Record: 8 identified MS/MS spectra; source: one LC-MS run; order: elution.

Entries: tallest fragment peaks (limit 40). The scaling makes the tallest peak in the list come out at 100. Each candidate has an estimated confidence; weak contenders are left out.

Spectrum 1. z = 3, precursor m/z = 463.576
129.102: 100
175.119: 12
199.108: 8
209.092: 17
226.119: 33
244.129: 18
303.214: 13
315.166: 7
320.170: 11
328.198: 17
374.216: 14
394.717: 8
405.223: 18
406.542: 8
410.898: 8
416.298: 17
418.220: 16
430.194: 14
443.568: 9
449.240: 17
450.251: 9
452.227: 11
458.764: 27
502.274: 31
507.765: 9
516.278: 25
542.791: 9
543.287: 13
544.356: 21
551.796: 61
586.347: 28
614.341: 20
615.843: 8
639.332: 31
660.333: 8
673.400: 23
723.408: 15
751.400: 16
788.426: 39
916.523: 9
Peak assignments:
303.21	y2
416.30	y3
544.36	y4
673.40	y5
788.43	y6
394.72	y6^2+
916.52	y7
458.76	y7^2+
516.28	y8^2+
551.80	y9^2+
615.84	y10^2+
410.90	y10^3+
129.10	y1-H2O
328.20	y5-H2O^2+
450.25	y7-NH3^2+
507.77	y8-NH3^2+
542.79	y9-H2O^2+
543.29	y9-NH3^2+
315.17	int. KAD
430.19	int. ADKD
Top candidate: [Carbamyl]-DKADKDEQIRK (confidence 99%)
Modified residues: carbamylation on the N-terminus

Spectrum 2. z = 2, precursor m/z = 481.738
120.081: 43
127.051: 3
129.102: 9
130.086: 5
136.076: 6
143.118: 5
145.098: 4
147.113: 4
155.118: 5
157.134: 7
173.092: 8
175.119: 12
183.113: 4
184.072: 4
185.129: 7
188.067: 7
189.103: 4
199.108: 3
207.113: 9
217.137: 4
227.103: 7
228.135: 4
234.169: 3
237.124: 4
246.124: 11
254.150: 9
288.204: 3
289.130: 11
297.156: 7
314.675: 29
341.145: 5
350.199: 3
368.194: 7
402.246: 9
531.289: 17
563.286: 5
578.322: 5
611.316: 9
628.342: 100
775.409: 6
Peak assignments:
175.12	y1
288.20	y2
402.25	y3
531.29	y4
628.34	y5
314.68	y5^2+
775.41	y6
188.07	b2
611.32	y5-NH3
199.11	int. PE-CO
227.10	int. PE
228.14	int. NL
341.15	int. PEN
120.08	imm F
Top candidate: [Carbamyl]-GSFPENLR (confidence 99%)
Modified residues: carbamylation on the N-terminus

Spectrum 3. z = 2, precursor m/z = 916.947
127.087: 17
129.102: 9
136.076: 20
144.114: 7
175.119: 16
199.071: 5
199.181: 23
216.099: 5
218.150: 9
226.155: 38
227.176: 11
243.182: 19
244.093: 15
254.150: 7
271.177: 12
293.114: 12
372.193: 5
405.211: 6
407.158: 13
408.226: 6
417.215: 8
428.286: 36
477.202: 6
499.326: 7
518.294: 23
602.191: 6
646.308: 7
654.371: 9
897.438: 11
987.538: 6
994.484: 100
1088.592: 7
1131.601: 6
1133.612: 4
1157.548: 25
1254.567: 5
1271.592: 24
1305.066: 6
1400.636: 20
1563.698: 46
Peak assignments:
175.12	y1
405.21	y3
518.29	y4
897.44	y7
994.48	y8
1157.55	y9
1271.59	y10
1400.64	y11
1563.70	y12
1254.57	y10-NH3
216.10	int. EN-CO
244.09	int. EN
293.11	int. YE
407.16	int. YEN
477.20	int. PTYD
136.08	imm Y
Top candidate: [Acetyl]-KVYENYPTYDLTER (confidence 90%)
Modified residues: acetylation on the N-terminus

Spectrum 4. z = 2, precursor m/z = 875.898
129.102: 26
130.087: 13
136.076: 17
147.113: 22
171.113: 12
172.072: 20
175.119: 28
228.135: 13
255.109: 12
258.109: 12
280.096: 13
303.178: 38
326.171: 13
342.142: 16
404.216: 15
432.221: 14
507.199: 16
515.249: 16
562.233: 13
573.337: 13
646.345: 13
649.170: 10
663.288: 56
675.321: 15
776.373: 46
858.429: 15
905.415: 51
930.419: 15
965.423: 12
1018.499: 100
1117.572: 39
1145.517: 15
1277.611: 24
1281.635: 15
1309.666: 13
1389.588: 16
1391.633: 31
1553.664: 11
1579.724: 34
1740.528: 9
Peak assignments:
175.12	y1
303.18	y2
432.22	y3
663.29	y5
776.37	y6
905.42	y7
1018.50	y8
1117.57	y9
1277.61	y10
1391.63	y11
1579.72	y13
172.07	b1
255.11	b2-H2O
342.14	b3-H2O
258.11	int. EQ
Top candidate: [Carbamyl]-QTSNC[Carbamidomethyl]VLEIC[Carbamidomethyl]AEQR (confidence 99%)
Modified residues: carbamylation on the N-terminus, carbamidomethylation on C5 and carbamidomethylation on C10

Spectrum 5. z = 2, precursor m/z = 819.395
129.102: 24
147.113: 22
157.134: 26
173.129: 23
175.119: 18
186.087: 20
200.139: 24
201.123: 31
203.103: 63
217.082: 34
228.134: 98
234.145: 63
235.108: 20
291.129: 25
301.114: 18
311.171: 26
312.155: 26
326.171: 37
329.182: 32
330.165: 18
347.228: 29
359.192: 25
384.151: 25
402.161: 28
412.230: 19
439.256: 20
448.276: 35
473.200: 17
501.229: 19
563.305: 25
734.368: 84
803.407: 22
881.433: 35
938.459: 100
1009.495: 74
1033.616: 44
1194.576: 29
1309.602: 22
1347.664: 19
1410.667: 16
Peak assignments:
147.11	y1
234.15	y2
347.23	y3
448.28	y4
563.31	y5
734.37	y7
881.43	y8
938.46	y9
1009.50	y10
1194.58	y12
1309.60	y13
228.13	b2
329.18	b3
501.23	b5
129.10	y1-H2O
311.17	b3-H2O
200.14	a2
173.13	int. LS-CO
186.09	int. GQ
201.12	int. LS
217.08	int. TD
301.11	int. DGQ
312.16	int. ITD-H2O
330.17	int. ITD
402.16	int. TDGQ
Top candidate: [Carbamyl]-AITDGQAGFGNDTLSK (confidence 99%)
Modified residues: carbamylation on the N-terminus

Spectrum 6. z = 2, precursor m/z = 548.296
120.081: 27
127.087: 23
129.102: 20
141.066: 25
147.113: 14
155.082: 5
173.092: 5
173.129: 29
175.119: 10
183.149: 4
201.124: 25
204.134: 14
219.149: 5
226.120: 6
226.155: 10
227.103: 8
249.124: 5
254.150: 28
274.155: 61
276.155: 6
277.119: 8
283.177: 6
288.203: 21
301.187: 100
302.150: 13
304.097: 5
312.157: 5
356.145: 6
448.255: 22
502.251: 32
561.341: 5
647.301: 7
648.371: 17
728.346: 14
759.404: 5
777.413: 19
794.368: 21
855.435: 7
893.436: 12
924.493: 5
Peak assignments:
147.11	y1
204.13	y2
301.19	y3
448.26	y4
561.34	y5
648.37	y6
777.41	y7
129.10	y1-H2O
283.18	y3-H2O
759.40	y7-H2O
302.15	b2-NH3
120.08	imm F
Top candidate: [Carbamyl]-KFESLFPGK (confidence 99%)
Modified residues: carbamylation on the N-terminus

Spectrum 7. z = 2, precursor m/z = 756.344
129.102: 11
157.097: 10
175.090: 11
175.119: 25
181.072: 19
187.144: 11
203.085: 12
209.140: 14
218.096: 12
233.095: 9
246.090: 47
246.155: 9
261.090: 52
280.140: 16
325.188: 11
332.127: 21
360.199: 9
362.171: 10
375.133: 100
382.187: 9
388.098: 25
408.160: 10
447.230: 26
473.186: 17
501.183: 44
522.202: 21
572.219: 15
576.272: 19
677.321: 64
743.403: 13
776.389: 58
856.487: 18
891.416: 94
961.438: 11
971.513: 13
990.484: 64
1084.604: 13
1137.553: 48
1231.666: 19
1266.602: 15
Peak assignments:
175.12	y1
246.16	y2
360.20	y3
447.23	y4
576.27	y5
677.32	y6
776.39	y7
891.42	y8
990.48	y9
1137.55	y10
1266.60	y11
246.09	b2
375.13	b3
522.20	b4
218.10	a2
233.10	int. ME-CO
261.09	int. ME
362.17	int. FVD
408.16	int. MEF
Top candidate: [Carbamyl]-AMEFVDVTESNAR (confidence 99%)
Modified residues: carbamylation on the N-terminus

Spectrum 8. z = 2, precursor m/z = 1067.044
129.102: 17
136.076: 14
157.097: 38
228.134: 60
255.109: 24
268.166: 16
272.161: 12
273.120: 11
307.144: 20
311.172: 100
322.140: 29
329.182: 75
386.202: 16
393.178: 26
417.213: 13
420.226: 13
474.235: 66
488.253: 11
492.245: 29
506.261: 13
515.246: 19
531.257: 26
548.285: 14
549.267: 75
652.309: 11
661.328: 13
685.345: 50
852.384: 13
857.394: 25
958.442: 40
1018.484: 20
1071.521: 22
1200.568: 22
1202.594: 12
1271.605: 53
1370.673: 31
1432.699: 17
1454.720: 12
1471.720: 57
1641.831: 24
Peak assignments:
307.14	y2
420.23	y3
548.29	y4
685.35	y5
857.39	y7
958.44	y8
1071.52	y9
1200.57	y10
1271.61	y11
1370.67	y12
1471.72	y13
1641.83	y15
157.10	b1
228.13	b2
329.18	b3
492.25	b4
549.27	b5
311.17	b3-H2O
474.24	b4-H2O
531.26	b5-H2O
129.10	a1
272.16	int. GIT
322.14	int. TYG
393.18	int. ATYG
136.08	imm Y
Top candidate: [Carbamyl]-LATYGITVAELTGDHQLC[Carbamidomethyl]K (confidence 90%)
Modified residues: carbamylation on the N-terminus and carbamidomethylation on C18

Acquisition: Species sampled: Homo sapiens. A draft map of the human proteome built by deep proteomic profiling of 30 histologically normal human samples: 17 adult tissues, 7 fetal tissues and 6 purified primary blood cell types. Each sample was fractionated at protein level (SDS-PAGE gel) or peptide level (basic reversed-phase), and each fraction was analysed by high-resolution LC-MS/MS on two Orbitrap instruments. Sample details: clinical group: histologically normal; time: adult; material: monocytes; extract: basic reversed-phase peptide fractionation; method: basic reversed-phase fractionation, LTQ Orbitrap Elite; fraction: 20. Proteolysis was carried out with trypsin. Fragmentation type: HCD.